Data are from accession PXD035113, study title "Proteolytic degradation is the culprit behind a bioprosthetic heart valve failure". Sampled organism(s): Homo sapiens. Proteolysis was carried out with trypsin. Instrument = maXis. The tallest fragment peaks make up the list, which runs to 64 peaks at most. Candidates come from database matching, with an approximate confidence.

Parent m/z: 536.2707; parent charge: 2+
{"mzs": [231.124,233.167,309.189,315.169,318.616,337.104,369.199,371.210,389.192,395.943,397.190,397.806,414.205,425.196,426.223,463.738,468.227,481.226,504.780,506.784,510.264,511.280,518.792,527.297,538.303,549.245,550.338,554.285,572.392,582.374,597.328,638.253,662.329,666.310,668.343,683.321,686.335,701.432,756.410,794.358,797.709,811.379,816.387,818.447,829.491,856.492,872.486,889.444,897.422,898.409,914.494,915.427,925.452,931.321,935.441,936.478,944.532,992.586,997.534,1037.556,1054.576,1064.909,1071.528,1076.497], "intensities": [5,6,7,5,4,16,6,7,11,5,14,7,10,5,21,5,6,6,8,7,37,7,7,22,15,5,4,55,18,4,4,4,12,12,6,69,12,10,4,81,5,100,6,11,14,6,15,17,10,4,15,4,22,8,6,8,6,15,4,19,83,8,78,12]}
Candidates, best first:
* FLQEQGH[+57.0215]R (90%)
Molecular formula: C46H70N16O14; Monoisotopic mass: 1070.5257 Da; From protein: Complement component C8 gamma chain (C8G, P07360); Protein's organism: Homo sapiens; Observed mass: 1070.527 Da; Residues the ladder does not order: F1-L2
Fragment ions: 233.17 = a2+, 369.20 = y2+, 371.21 = b3-H2O+, 397.19 = y6-H2O++, 426.22 = y3+, 554.29 = y4+, 683.32 = y5+, 794.36 = y6-NH3+, 811.38 = y6+, 897.42 = b7+, 1071.53 = parent+